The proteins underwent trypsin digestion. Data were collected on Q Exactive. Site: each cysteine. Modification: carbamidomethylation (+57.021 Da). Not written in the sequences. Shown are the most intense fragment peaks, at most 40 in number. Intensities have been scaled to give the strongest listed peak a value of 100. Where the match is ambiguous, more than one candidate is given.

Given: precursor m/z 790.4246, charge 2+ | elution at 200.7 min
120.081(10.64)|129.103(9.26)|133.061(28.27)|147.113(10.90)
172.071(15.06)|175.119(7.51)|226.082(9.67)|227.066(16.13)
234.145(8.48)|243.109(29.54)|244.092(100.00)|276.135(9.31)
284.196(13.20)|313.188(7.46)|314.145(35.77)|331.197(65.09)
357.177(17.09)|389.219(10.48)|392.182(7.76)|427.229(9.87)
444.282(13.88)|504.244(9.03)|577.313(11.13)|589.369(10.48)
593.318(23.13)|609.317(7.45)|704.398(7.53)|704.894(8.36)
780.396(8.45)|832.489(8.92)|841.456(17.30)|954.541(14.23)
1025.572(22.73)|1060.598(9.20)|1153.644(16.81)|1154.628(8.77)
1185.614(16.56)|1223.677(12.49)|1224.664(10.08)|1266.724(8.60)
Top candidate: DQIYDIFQLLPSK
Confidence in the match: very strong
Molecular formula: C74H114N16O22 | Monoisotopic mass: 1578.8294 Da | Mass error: +3.3 ppm | Intensity explained: 50% | Bonds covered: 8 of 12
Ions assigned:
- 147.113: y1
- 234.145: y2
- 331.197: y3
- 444.282: y4
- 832.489: y7
- 1060.598: y9
- 1223.677: y10
- 244.092: b2
- 357.177: b3
- 129.103: y1-H2O
- 313.188: y3-H2O
- 226.082: b2-H2O
- 227.066: b2-NH3
- 276.135: internal FQ
- 389.219: internal IFQ
- 392.182: internal IYD
- 504.244: internal DIFQ
- 120.081: imm(F)